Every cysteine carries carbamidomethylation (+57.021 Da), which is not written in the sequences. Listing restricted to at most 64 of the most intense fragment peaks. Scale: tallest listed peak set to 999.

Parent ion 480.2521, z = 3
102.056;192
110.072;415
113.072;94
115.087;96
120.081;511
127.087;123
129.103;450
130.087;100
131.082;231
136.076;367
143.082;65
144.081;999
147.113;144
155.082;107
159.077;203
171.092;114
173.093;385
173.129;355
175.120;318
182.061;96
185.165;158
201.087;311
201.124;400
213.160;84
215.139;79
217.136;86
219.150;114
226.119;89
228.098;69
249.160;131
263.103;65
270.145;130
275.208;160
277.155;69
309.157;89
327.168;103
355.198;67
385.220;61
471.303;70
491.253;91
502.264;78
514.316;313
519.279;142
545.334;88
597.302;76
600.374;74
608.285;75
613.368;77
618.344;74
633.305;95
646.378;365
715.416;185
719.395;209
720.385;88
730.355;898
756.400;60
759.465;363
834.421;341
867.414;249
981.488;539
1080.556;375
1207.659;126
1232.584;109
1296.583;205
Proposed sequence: ASSLVFDTVEDKK, high, 99%
PTMs: none | Monoisotopic mass: 1437.7351 Da | Error: -0.5 ppm | Matched intensity: 29% | Cleavages seen: 9 of 12 | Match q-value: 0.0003 | Precursor neutral mass: 1437.734 Da | Order taken from the database: A1-S2, S3-L4, E10-D11
Fragment annotation:
147.11 → y1 +K
275.21 → y2 +K
519.28 → y4 +ED
618.34 → y5 +V
719.40 → y6 +T
834.42 → y7 +D
981.49 → y8 +F
491.25 → y8²⁺
1080.56 → y9 +V
159.08 → b2 +AS
129.10 → y1-H2O
130.09 → y1-NH3
228.10 → b3-H2O
131.08 → a2
102.06 → imm(E)
120.08 → imm(F)

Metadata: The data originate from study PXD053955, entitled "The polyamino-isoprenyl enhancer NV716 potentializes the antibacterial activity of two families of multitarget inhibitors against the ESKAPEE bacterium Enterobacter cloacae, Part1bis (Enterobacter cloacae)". organism=Enterobacter cloacae. Conditions of this sample: strain: ATCC 23355; material: cell lysate; extract: streptavidin enrichment of click-labelled proteins. The enzyme used for digestion was trypsin. MS used: Q Exactive Plus. The peak lists were processed by MaxQuant, which moves fragments of known charge to their 1+ m/z.